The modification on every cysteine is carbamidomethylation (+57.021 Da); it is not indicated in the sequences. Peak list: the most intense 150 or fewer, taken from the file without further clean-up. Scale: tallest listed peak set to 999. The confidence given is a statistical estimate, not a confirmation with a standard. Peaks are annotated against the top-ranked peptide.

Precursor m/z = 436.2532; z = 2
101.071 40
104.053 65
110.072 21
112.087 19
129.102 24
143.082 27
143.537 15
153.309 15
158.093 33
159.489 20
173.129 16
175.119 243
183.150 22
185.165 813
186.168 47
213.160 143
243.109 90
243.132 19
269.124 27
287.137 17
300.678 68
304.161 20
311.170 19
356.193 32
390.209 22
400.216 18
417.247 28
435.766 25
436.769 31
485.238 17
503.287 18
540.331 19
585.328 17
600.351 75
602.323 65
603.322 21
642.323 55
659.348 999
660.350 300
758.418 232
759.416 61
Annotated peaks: Imm-Q = 101.07 | Imm-R-NH3 = 112.09 | y1-NH3+ = 158.09 | y1+ = 175.12 | a2+ = 185.17 | a2+ isotope = 186.17 | b2+ = 213.16 | int. GGQ = 243.11 | int. LE = 243.13 | y2-NH3+ = 287.14 | y2+ = 304.16 | int. GGQL = 356.19 | y3-NH3+ = 400.22 | y3+ = 417.25 | y5+ = 602.32 | y5+ isotope = 603.32 | y6-NH3+ = 642.32 | y6+ = 659.35 | y6+ isotope = 660.35 | y7+ = 758.42 | y7+ isotope = 759.42
Rank 1: IVGGQLER
Probability correct: 99%
Theoretical neutral mass: 870.4923 Da
Order not fixed by the main ion series: G4-Q5

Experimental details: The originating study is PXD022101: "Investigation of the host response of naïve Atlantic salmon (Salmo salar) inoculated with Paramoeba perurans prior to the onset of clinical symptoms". The sample under study is from Salmo salar. Recorded for this sample: material: blood serum. Proteins were subjected to digestion with trypsin. Instrument and fragmentation method: Q Exactive, HCD.